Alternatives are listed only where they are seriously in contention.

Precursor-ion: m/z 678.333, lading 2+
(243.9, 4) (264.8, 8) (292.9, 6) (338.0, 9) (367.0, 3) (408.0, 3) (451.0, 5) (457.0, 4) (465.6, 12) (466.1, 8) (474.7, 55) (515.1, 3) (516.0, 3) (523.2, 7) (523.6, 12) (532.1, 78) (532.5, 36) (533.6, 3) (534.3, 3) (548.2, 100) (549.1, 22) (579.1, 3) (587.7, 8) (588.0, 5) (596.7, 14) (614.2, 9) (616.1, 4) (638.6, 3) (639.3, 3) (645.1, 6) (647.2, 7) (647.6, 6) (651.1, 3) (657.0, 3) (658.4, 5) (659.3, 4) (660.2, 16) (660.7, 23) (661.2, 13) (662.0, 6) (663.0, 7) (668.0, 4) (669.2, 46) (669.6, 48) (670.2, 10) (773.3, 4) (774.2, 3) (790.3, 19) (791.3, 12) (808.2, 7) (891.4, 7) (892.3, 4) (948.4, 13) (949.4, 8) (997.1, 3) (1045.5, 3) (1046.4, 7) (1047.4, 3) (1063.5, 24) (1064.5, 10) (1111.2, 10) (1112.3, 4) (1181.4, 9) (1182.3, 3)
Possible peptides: {"YEDGTNKPLYR": "very strong"}
Mods: none
Monoisotopic mass: 1354.6517 Da
Explained intensity: 60%
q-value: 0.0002
Assignments: b2 292.9 | y2 338.0 | b3 408.0 | y3 451.0 | y8(2+) 474.7 | y9(2+) 532.1 | y4 548.2 | y4 13C 549.1 | y10-H2O(2+) 587.7 | y10(2+) 596.7 | b6-NH3 663.0 | p-H2O(2+) 669.6 | y6-NH3 773.3 | y6 790.3 | b7 808.2 | y7 891.4 | y7 13C 892.3 | y8 948.4 | y8 13C 949.4 | y9-H2O 1045.5 | y9-NH3 1046.4 | y9-NH3 13C 1047.4 | y9 1063.5 | y9 13C 1064.5 | b10 1181.4 | b10 13C 1182.3

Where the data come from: The analysed material came from Rhizobium cf. leguminosarum. Experimental condition: material: whole cell lysate; treatment: sulfoquinovose. Digested with trypsin. Note that the data were acquired on LTQ Orbitrap Elite with CID fragmentation. The fragment scans are low resolution (about ±0.5 m/z).